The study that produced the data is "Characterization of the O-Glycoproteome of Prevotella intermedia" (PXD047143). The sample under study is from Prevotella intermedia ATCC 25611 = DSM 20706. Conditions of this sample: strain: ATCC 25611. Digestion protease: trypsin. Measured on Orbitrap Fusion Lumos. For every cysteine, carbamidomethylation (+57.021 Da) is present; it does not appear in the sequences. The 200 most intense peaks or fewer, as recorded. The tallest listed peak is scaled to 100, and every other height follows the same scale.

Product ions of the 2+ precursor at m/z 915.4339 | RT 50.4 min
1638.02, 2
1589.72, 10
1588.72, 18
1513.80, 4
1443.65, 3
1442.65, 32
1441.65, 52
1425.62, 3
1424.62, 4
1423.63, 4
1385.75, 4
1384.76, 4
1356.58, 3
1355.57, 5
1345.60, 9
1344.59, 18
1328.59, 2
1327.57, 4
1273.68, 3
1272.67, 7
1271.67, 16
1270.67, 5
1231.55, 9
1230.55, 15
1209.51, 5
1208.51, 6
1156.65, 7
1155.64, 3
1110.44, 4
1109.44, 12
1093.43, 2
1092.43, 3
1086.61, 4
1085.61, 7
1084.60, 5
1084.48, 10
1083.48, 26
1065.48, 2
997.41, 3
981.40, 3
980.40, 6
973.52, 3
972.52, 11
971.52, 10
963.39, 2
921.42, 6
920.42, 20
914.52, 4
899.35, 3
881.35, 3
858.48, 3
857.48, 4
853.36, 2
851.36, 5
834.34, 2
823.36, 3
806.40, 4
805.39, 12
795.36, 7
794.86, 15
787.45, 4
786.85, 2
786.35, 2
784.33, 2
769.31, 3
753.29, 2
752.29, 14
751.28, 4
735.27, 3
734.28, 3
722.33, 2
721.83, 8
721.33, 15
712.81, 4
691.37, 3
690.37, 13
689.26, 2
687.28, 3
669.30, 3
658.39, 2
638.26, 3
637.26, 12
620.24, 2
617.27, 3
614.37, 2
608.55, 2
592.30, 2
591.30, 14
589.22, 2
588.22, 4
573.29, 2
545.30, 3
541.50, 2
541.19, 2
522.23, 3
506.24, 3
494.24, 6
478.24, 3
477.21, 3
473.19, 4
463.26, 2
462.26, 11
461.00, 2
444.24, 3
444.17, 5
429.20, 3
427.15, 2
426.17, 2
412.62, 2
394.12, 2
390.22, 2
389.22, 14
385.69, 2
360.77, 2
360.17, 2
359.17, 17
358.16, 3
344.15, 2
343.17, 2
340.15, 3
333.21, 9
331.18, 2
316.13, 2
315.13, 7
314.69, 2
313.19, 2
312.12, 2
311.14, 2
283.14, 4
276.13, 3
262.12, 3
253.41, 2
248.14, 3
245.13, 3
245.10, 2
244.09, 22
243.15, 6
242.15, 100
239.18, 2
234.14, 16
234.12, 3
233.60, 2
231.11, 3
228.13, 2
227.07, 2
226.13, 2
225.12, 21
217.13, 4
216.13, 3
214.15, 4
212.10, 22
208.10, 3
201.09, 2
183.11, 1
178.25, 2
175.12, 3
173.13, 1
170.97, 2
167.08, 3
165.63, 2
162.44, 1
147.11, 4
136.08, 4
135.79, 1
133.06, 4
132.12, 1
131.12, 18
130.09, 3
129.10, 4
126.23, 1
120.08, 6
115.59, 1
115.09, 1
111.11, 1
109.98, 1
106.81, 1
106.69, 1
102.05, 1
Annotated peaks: 147.11 (y1 +K), 234.14 (y2 +S), 333.21 (y3 +V), 462.26 (y4 +E), 591.30 (y5 +E), 690.37 (y6 +V), 805.39 (y7 +D), 920.42 (y8 +D), 1083.48 (y9 +Y), 1230.55 (y10 +F), 1344.59 (y11 +N), 1441.65 (y12 +P), 721.33 (y12(2+)), 1588.72 (y13 +F), 794.86 (y13(2+)), 242.15 (b2 +IQ), 389.22 (b3 +F), 129.10 (y1-H2O), 130.09 (y1-NH3), 216.13 (y2-H2O), 444.24 (y4-H2O), 573.29 (y5-H2O), 1327.57 (y11-NH3), 1423.63 (y12-H2O), 1424.62 (y12-NH3), 712.81 (y12-NH3(2+)), 786.35 (y13-NH3(2+)), 225.12 (b2-NH3), 214.15 (a2), 212.10 (PN internal), 217.13 (FP-CO internal), 234.12 (NF-CO internal), 245.13 (FP internal), 248.14 (QF-CO internal), 262.12 (NF internal), 276.13 (QF internal), 283.14 (FY-CO internal), 311.14 (FY internal), 340.15 (VEE-H2O internal), 344.15 (DVE internal), 358.16 (VEE internal), 359.17 (FPN internal), 394.12 (YDD internal), 426.17 (FYD internal), 473.19 (DVEE internal), 506.24 (FPNF internal), 522.23 (PNFY internal), 541.19 (FYDD internal), 637.26 (PNFYD internal), 752.29 (PNFYDD internal), 102.05 (Imm-E), 120.08 (Imm-F), 136.08 (Imm-Y), 226.13 (b2-NH3 13C), 243.15 (b2 13C), 360.17 (FPN internal 13C), 390.22 (b3 13C), 463.26 (y4 13C), 592.30 (y5 13C), 638.26 (PNFYD internal 13C), 691.37 (y6 13C), 721.83 (y12(2+) 13C), 722.33 (y12(2+) 13C2), 753.29 (PNFYDD internal 13C), 786.85 (y13-NH3(2+) 13C), 795.36 (y13(2+) 13C), 806.40 (y7 13C), 921.42 (y8 13C), 1084.48 (y9 13C), 1231.55 (y10 13C), 1345.60 (y11 13C), 1425.62 (y12-NH3 13C), 1442.65 (y12 13C), 1443.65 (y12 13C2), 1589.72 (y13 13C)
Top hit: IQFPNFYDDVEEVSK - 99%
Modifications: none | Calculated monoisotopic mass: 1828.8519 Da | Precursor neutral mass: 1828.853 Da | Order not shown by the fragments: I1-Q2